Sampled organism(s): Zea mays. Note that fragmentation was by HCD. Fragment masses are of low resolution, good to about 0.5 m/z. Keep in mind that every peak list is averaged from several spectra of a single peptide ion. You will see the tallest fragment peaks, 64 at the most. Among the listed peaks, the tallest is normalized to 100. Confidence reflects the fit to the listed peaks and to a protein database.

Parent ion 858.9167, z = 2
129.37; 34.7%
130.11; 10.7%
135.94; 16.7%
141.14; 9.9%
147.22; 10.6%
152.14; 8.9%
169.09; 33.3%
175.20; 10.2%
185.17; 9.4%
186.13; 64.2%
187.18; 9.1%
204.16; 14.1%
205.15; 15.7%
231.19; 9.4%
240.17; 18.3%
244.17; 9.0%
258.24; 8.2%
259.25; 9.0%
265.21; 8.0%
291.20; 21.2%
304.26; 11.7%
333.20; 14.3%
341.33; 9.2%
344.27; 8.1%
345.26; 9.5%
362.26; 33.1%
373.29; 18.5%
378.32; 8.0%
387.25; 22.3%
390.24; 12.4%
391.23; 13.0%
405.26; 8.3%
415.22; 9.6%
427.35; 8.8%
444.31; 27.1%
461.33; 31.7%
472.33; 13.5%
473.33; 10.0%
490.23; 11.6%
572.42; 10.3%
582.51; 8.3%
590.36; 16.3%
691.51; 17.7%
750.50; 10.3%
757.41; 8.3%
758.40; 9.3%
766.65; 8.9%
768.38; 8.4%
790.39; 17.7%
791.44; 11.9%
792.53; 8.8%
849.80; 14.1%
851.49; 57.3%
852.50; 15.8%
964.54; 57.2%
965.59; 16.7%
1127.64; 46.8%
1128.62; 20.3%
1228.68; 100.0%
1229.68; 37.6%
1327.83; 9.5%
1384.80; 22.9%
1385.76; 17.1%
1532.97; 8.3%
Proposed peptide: GQFGVTYLC[Carbamidomethyl]TEVASGK 0.99
PTMs: carbamidomethylation on C9 | Molecular formula: C75H117N19O25S | Bond coverage: 13 of 15 | Order not fixed by the main ion series: G1-Q2, T10-E11
Peak annotations:
129.37; 34.7% <unknown>
130.11; 10.7% <y1-NH3>
135.94; 16.7% <unknown>
141.14; 9.9% <unknown>
147.22; 10.6% <y1>
152.14; 8.9% <unknown>
169.09; 33.3% <b2-NH3>
175.20; 10.2% <unknown>
185.17; 9.4% <unknown>
186.13; 64.2% <b2>
187.18; 9.1% <unknown>
204.16; 14.1% <y2>
205.15; 15.7% <unknown>
231.19; 9.4% <unknown>
240.17; 18.3% <unknown>
244.17; 9.0% <unknown>
258.24; 8.2% <unknown>
259.25; 9.0% <unknown>
265.21; 8.0% <unknown>
291.20; 21.2% <y3>
304.26; 11.7% <unknown>
333.20; 14.3% <b3>
341.33; 9.2% <unknown>
344.27; 8.1% <y4-H2O>
345.26; 9.5% <y4-NH3>
362.26; 33.1% <y4>
373.29; 18.5% <b4-NH3>
378.32; 8.0% <unknown>
387.25; 22.3% <unknown>
390.24; 12.4% <b4>
391.23; 13.0% <unknown>
405.26; 8.3% <unknown>
415.22; 9.6% <unknown>
427.35; 8.8% <unknown>
444.31; 27.1% <y5-NH3>
461.33; 31.7% <y5>
472.33; 13.5% <b5-NH3>
473.33; 10.0% <unknown>
490.23; 11.6% <unknown>
572.42; 10.3% <b6-H2O or y6-H2O>
582.51; 8.3% <unknown>
590.36; 16.3% <b6 or y6>
691.51; 17.7% <y7>
750.50; 10.3% <unknown>
757.41; 8.3% <unknown>
758.40; 9.3% <unknown>
766.65; 8.9% <y14++>
768.38; 8.4% <unknown>
790.39; 17.7% <unknown>
791.44; 11.9% <unknown>
792.53; 8.8% <unknown>
849.80; 14.1% <precursor-H2O++>
851.49; 57.3% <y8>
852.50; 15.8% <y8 M+1>
964.54; 57.2% <y9>
965.59; 16.7% <y9 M+1>
1127.64; 46.8% <y10>
1128.62; 20.3% <y10 M+1>
1228.68; 100.0% <y11>
1229.68; 37.6% <y11 M+1>
1327.83; 9.5% <y12>
1384.80; 22.9% <y13>
1385.76; 17.1% <y13 M+1>
1532.97; 8.3% <unknown>